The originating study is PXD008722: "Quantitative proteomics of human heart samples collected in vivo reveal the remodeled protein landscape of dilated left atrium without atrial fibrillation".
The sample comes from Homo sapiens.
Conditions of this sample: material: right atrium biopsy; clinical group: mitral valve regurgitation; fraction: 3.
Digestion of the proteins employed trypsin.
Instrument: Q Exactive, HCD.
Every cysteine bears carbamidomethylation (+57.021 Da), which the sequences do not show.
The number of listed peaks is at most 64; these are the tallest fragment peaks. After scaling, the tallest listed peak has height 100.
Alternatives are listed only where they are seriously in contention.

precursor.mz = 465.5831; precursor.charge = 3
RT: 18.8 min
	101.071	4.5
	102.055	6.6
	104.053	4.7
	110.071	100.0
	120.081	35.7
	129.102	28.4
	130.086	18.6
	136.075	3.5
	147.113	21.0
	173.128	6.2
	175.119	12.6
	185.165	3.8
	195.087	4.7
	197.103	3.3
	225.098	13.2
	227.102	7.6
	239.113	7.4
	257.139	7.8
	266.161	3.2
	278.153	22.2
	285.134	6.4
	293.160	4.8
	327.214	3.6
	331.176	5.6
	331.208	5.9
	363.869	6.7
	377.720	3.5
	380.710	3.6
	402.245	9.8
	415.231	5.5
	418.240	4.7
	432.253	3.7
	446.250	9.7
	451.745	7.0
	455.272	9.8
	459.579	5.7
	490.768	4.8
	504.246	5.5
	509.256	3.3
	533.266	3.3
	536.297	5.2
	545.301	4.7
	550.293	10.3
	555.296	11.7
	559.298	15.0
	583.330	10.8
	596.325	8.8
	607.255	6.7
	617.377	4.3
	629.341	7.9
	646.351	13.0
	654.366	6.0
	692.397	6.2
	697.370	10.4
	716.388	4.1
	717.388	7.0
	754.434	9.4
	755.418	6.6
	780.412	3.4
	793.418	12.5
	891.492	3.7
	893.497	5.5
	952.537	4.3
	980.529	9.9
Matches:
1) HSLFIRHPEMK (prob. 99%)
Precursor mass error: -1.0 ppm
Bond coverage: 6 of 10
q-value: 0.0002
Protein: Protein CREG1 (CREG1, O75629)
Organism: Homo sapiens
Fragment matches: immonium E (102.06), immonium M (104.05), immonium H (110.07), immonium F (120.08), y1-H2O (129.10), y1-NH3 (130.09), y1 (147.11), a2 (197.10), b2 (225.10), PE internal (227.10), y2 (278.15), b6^2 (377.72), b7^2 (446.25), parent-H2O^3 (459.58), y4 (504.25), b9-H2O^2 (550.29), b9^2 (559.30), y10^2 (629.34), b6 (754.43), b7 (891.49)